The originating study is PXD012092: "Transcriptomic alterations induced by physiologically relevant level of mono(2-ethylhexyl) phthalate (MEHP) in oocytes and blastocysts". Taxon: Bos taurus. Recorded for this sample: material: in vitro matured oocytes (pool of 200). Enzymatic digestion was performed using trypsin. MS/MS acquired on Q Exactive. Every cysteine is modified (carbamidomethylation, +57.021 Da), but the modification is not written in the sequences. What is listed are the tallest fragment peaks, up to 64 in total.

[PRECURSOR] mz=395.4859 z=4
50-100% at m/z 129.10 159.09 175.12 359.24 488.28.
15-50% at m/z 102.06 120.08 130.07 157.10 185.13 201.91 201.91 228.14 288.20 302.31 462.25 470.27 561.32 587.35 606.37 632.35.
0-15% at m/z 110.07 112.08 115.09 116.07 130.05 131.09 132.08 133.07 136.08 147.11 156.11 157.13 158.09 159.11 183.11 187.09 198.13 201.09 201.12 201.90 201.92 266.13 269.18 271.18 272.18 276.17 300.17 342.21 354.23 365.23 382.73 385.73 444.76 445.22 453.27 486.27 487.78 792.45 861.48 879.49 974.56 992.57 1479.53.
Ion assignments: [(175.12, "y1"), (288.20, "y2"), (359.24, "y3"), (488.28, "y4"), (587.35, "y5"), (365.23, "b3"), (606.37, "b5"), (792.45, "b6"), (453.27, "b7^2"), (992.57, "b8"), (158.09, "y1-NH3"), (271.18, "y2-NH3"), (342.21, "y3-NH3"), (470.27, "y4-H2O"), (444.76, "b7-NH3^2"), (974.56, "b8-H2O"), (487.78, "b8-H2O^2"), (157.13, "internal-AL-CO"), (183.11, "internal-LS-H2O"), (185.13, "internal-AL"), (201.09, "internal-EA"), (201.12, "internal-LS"), (266.13, "internal-HQ"), (272.18, "internal-LW-CO"), (300.17, "internal-LW"), (486.27, "internal-WLSV"), (102.06, "immonium E"), (110.07, "immonium H"), (159.09, "immonium W")]
ID: KVHQLWLSVEALR, very strong, 99%
Modified residues: none
Mass error: +6.5 ppm
Share of listed intensity explained: 57%
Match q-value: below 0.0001
Measured neutral mass: 1577.914 Da